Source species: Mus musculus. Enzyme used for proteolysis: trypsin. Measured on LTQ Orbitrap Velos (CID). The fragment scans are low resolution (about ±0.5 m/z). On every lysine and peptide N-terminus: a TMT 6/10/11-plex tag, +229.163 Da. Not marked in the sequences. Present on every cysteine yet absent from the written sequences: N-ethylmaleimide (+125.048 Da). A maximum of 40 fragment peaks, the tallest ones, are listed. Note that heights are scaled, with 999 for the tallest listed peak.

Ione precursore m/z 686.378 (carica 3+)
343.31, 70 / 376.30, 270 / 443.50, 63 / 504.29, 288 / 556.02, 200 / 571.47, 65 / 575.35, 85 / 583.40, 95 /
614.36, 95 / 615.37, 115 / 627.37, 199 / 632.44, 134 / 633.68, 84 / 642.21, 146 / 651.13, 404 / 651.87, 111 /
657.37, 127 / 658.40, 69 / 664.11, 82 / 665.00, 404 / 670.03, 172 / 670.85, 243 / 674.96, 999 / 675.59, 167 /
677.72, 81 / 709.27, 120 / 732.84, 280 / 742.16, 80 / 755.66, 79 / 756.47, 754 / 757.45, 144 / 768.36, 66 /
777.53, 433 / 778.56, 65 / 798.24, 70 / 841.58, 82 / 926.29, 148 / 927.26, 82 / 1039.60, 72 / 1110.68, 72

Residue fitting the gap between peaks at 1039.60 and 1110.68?
The gap amounts to 71.08; the matching residue is alanine (A) at residue mass 71.04.

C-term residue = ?
K (lysine).

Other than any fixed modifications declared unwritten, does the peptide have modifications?
Negative.

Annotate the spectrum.
- b6, 756.47
- b14++, 777.53
- y10++, 651.13
- y2, 504.29
- b13-H2O++, 732.84
- y1, 376.30
- b10++, 556.02
- b11++, 670.03
- b6 isotope, 757.45
- y4, 632.44
- b5, 657.37
- y4-NH3, 615.37
- y4-H2O, 614.36
- y3, 575.35
- b15++, 841.58
- b13++, 742.16
- b9, 1039.60
- b10, 1110.68
- b5 isotope, 658.40
- b14-H2O++, 768.36

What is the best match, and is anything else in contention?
{"VGLSAVPADACSGAQK": 0.99}

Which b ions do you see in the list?
b5, b6, b9, b10, b11, b13, b14 and b15.

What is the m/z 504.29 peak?
m/z 504.29 is y2: the last 2 residues (QK), charge 1+.

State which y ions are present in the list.
y1, y2, y3, y4 and y10.

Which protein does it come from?
N-acylneuraminate cytidylyltransferase (Cmas, Q99KK2), residues 382 to 397.